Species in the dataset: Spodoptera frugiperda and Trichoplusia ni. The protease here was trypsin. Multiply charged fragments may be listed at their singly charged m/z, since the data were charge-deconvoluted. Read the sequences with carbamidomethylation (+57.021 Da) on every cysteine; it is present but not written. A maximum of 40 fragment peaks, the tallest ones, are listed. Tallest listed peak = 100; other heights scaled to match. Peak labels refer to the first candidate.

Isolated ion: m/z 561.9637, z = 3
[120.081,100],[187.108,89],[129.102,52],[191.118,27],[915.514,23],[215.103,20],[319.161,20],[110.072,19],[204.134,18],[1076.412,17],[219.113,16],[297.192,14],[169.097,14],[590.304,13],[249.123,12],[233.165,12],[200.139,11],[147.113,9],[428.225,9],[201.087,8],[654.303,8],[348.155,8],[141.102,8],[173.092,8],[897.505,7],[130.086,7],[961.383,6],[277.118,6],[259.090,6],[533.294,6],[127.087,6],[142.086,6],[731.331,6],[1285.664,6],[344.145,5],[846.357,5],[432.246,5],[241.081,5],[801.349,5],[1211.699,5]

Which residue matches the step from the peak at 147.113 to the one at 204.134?
The spacing comes out at 57.021. That corresponds to glycine (G), residue mass 57.021.

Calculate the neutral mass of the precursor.
The neutral mass is 1682.869 Da, from (m/z − 1.00728) × 3.

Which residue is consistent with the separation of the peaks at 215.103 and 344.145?
The two peaks differ by 129.042; this matches glutamate (E), residue mass 129.043.

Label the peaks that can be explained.
y1-H2O: 129.102
y1-NH3: 130.086
y1: 147.113
a2: 187.108
y2: 204.134
b2: 215.103
internal-PAK: 297.192
y3: 319.161
b3: 344.145
y4: 432.246
y5: 533.294
y9-H2O: 897.505
y9: 915.514
y12: 1211.699

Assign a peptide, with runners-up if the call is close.
DVEEPAKPATLTIN[Deamidated]GK (confident, 99%)

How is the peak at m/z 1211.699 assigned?
The peak at m/z 1211.699 comes from y12, that is, the last 12 residues (PAKPATLTINGK), charge 1+.

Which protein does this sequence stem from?
Constitutive coactivator of PPAR-gamma-like protein 1 isoform X11 (LOC118262160, A0A9R0E2I7, Spodoptera frugiperda), residues 845 to 860 (shared; other genes: 1).